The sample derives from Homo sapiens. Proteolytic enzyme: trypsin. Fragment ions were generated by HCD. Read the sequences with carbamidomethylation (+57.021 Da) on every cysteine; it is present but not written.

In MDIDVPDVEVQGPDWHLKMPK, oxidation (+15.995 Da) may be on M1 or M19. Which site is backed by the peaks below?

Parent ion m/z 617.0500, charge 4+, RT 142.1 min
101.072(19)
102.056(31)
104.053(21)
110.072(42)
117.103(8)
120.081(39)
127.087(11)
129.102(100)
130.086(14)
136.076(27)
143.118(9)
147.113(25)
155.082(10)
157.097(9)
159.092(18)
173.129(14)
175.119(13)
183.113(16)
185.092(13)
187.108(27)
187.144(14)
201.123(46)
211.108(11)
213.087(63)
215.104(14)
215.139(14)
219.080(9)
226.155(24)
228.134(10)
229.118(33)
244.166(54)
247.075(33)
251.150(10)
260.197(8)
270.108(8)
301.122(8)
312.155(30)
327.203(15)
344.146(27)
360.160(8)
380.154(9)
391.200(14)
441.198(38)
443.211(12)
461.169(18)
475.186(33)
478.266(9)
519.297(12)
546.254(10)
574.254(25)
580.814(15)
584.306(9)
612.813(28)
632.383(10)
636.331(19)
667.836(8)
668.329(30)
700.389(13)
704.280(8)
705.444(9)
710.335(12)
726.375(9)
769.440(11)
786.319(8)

The peptide is MDIDVPDVEVQGPDWHLKM(ox)PK; the site is M19. A modification at M19 accounts for b2 at 247.075, b4 at 475.186 and y10^2 at 612.813, whereas one at M1 does not.

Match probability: 99%
Interpreted peaks: y1 at 147.113, y2 at 244.166, y3 at 391.200, y4 at 519.297, y5 at 632.383, y6 at 769.440, y7^2 at 478.266, y9^2 at 584.306, y10^2 at 612.813, y12^2 at 726.375, b2 at 247.075, b3 at 360.160, b4 at 475.186, b5 at 574.254, y1-H2O at 129.102, y1-NH3 at 130.086, y2-H2O at 226.155, y3-CH4SO at 327.203, y6-CH4SO at 705.444, y10-CH4SO^2 at 580.814, y11-H2O^2 at 667.836, y11-NH3^2 at 668.329, a2 at 219.080, internal GPD at 270.108, internal DVP at 312.155, internal DID at 344.146, internal PDVE at 441.198, internal DIDV at 443.211, immonium Q at 101.072, immonium E at 102.056, immonium M at 104.053, immonium H at 110.072, immonium W at 159.092